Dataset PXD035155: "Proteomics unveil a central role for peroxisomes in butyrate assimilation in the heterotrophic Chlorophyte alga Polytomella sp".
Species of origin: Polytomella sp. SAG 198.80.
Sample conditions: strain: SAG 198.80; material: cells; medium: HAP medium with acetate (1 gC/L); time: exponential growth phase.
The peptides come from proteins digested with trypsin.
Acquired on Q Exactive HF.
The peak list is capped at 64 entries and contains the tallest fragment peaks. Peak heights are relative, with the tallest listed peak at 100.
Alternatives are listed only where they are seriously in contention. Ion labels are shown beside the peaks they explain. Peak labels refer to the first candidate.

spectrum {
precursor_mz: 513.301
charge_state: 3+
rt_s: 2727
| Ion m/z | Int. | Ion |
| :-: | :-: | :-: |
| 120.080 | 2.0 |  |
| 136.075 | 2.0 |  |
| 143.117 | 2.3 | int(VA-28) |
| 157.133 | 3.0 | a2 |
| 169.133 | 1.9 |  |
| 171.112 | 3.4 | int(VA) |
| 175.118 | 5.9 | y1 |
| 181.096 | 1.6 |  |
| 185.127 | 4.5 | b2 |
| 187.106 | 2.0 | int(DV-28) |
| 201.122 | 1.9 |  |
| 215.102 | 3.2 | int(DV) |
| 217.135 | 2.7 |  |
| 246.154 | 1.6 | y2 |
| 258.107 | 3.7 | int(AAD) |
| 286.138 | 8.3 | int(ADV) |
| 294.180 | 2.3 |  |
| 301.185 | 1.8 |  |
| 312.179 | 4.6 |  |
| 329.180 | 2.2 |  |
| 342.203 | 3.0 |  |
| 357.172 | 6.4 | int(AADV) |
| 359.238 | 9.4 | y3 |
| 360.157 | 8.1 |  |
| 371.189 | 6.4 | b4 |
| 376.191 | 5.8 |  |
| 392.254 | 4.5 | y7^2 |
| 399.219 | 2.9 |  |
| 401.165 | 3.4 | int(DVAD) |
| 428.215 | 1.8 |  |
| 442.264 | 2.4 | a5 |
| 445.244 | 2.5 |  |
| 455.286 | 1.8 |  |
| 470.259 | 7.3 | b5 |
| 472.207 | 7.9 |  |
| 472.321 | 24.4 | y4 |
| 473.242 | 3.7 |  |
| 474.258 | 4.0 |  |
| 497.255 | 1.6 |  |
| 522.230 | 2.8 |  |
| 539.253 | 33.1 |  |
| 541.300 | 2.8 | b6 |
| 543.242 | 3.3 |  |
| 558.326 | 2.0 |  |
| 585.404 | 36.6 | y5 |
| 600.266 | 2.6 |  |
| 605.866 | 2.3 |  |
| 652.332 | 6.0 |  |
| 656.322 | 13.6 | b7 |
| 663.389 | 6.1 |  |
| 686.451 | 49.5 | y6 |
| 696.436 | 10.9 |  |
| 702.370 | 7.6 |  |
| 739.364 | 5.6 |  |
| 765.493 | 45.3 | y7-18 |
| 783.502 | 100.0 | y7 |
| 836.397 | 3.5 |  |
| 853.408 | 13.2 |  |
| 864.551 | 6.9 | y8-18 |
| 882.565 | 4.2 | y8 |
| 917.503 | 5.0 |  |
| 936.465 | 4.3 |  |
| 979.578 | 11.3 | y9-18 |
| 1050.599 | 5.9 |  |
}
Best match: LAADVADVPTLIIAR (secure)
PTMs: none
Elemental formula: C69H120N18O21
Explained intensity: 67%
Bond coverage: 12 of 14
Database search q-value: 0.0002
Neutral mass: 1536.881 Da